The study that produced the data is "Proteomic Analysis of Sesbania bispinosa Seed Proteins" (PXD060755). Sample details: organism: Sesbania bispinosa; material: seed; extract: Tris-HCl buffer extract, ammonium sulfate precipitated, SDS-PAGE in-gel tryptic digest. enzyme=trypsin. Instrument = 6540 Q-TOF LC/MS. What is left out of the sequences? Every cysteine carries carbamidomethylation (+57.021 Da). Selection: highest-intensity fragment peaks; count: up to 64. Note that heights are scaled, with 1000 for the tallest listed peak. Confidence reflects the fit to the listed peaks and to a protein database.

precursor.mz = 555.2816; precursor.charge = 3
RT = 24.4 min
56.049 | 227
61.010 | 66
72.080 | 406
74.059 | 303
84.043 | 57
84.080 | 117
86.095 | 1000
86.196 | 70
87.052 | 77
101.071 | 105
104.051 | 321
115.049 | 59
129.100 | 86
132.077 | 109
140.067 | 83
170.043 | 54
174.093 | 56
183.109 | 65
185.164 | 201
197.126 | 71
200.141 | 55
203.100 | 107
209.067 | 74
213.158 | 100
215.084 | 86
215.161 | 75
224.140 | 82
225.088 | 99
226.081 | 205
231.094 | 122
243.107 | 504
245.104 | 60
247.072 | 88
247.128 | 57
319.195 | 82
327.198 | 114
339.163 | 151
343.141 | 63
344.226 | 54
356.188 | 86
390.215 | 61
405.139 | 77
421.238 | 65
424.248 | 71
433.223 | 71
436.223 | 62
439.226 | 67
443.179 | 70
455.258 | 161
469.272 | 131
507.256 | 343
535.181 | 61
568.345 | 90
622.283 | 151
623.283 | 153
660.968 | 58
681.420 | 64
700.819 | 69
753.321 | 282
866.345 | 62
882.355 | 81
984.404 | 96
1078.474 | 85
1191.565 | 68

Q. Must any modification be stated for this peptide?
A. No modification to report.

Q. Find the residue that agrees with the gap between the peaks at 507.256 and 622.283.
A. A gap of 115.027 fits aspartate (D), residue mass 115.027.

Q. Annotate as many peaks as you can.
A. [(74.059, "y1++ +K"), (319.195, "y3+ +TA"), (507.256, "y5+ +GM"), (622.283, "y6+ +D"), (753.321, "y7+ +M"), (882.355, "y8+ +E"), (213.158, "b2+ +VL"), (327.198, "b3+ +N"), (455.258, "b4+ +Q"), (568.345, "b5+ +L"), (681.420, "b6+ +L"), (129.100, "y1-H2O+"), (200.141, "y2-H2O+"), (1078.474, "y10-H2O+"), (1191.565, "y11-H2O+"), (185.164, "a2+"), (203.100, "internal TE-CO"), (231.094, "internal TE"), (243.107, "internal NQ"), (247.072, "internal MD"), (356.188, "internal LNQ"), (405.139, "internal DGMT"), (469.272, "internal LNQL"), (72.080, "immonium V"), (84.043, "immonium E-H2O"), (84.080, "immonium K-NH3"), (86.095, "immonium L/I"), (87.052, "immonium N"), (101.071, "immonium Q"), (104.051, "immonium M")]

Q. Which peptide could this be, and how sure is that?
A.
#1 VLNQLLTEMDGMTAK (99%)

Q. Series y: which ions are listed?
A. y1, y3, y5, y6, y7 and y8.

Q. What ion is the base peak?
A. m/z 86.095: immonium L/I, the immonium ion of leucine or isoleucine.